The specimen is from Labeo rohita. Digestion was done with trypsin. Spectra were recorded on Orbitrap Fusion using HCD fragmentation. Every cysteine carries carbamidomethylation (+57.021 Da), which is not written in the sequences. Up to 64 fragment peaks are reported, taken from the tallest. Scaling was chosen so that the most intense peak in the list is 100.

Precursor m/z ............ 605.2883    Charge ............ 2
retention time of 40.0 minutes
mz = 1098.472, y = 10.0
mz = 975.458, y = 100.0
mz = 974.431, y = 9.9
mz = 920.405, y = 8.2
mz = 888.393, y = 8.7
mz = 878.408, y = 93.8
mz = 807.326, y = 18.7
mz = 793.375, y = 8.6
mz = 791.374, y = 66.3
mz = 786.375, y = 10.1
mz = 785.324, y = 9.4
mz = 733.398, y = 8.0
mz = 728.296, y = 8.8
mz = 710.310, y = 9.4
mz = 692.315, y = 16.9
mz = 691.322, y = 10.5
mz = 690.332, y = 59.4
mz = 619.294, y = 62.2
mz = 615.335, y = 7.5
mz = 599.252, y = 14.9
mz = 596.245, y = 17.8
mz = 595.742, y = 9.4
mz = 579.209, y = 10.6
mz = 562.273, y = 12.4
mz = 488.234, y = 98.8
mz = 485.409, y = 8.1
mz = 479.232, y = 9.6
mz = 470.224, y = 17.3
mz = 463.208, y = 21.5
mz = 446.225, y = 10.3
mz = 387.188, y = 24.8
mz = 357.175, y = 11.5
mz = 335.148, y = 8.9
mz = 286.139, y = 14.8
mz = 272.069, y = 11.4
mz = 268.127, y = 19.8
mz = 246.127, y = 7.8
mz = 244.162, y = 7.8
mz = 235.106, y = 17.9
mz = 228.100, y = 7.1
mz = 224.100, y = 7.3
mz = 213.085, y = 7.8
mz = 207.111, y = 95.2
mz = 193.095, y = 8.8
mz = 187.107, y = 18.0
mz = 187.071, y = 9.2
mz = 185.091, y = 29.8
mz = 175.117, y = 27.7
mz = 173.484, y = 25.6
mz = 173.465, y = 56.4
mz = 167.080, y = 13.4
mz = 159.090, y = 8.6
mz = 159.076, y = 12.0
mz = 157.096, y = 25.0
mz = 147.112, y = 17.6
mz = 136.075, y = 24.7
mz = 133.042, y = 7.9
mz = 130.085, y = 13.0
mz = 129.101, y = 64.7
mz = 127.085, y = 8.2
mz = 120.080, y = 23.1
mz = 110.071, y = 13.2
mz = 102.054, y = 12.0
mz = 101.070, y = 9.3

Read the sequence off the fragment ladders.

Precursor at m/z 605.2883 and 2+, hence neutral mass 1208.562 Da.

Reading from the C-terminal end, the y series starts at water plus a proton (19.018):
y1 175.117: +156.099 = R
y3 463.208: +288.091 = a gap (could be C(+57.02) + Q, in either order)
y4 562.273: +99.065 = V
y5 619.294: +57.021 = G
y6 690.332: +71.038 = A
y7 791.374: +101.042 = T
y8 878.408: +87.034 = S
y9 975.458: +97.050 = P
Delta mass, final y ion to intact peptide (MH+): 234.11 = a gap (could be A + Y, or F + S, or H + P, in either order)

These steps get as far as <gap 234.11>PSTAGV<gap 288.091>R, leaving the gaps open.

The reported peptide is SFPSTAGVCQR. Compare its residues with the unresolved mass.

234.11: SF, 234.100 by calculation
288.091: C[+57.0215]Q, 288.089 by calculation
Its calculated mass is 1208.561 Da, and the precursor gives 1208.562.

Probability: 99%
Matched peaks:
175.12 y1
463.21 y3
562.27 y4
619.29 y5
690.33 y6
791.37 y7
878.41 y8
975.46 y9
488.23 y9++
235.11 b2
387.19 y7-H2O++
479.23 y9-H2O++
207.11 a2
129.10 internal-GV-CO
157.10 internal-GV
167.08 internal-PS-H2O
185.09 internal-PS
268.13 internal-PST-H2O
286.14 internal-PST
357.18 internal-PSTA
101.07 immonium Q
120.08 immonium F
133.04 immonium C(cam)